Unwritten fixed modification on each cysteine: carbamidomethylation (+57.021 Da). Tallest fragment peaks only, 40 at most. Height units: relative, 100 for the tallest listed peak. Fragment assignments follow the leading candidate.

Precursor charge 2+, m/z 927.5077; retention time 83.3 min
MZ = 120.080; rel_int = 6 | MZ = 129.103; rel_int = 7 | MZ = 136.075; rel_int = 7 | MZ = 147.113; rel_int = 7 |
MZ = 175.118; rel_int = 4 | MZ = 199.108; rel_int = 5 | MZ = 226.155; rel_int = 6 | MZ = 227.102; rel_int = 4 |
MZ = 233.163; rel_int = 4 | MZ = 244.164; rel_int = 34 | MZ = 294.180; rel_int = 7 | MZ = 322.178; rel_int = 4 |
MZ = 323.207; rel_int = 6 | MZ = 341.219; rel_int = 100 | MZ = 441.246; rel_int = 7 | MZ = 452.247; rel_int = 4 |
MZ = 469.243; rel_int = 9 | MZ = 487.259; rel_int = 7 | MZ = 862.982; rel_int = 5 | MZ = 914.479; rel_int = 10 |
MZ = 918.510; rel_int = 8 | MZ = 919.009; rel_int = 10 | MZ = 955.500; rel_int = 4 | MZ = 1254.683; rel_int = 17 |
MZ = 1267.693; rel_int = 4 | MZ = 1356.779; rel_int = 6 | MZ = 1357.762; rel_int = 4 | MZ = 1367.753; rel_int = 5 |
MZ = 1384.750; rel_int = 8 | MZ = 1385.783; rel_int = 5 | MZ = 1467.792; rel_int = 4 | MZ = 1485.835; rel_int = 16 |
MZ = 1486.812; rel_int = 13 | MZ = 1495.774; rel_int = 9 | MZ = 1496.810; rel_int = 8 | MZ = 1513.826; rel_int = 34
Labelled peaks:
  147.113 y1 +K
  244.164 y2 +P
  341.219 y3 +P
  1254.683 y11
  1367.753 y12 +I
  862.982 y15++ +PIF
  227.102 b2 +EP
  487.259 b4 +IF
  1384.750 b12
  1513.826 b13 +E
  129.103 y1-H2O
  226.155 y2-H2O
  323.207 y3-H2O
  452.247 y4-H2O
  1496.810 y13-H2O
  322.178 b3-H2O
  469.243 b4-H2O
  1495.774 b13-H2O
  199.108 a2
  918.510 parent-H2O++
  919.009 parent-NH3++
  120.080 F immonium
  136.075 Y immonium
Rank 1: EPIFIPRPGITYEPPK, 99%
Calculated mass: 1853.0087 Da | Mass error: -4.2 ppm | Explained intensity: 78% | Bonds covered: 8 of 15 | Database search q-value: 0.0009 | Species: Rattus norvegicus | Measured neutral mass: 1853.001 Da

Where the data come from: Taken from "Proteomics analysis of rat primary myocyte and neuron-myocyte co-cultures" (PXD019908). The biological source of the sample is Rattus norvegicus. Cleavage enzyme: trypsin. The measurements were made on Q Exactive.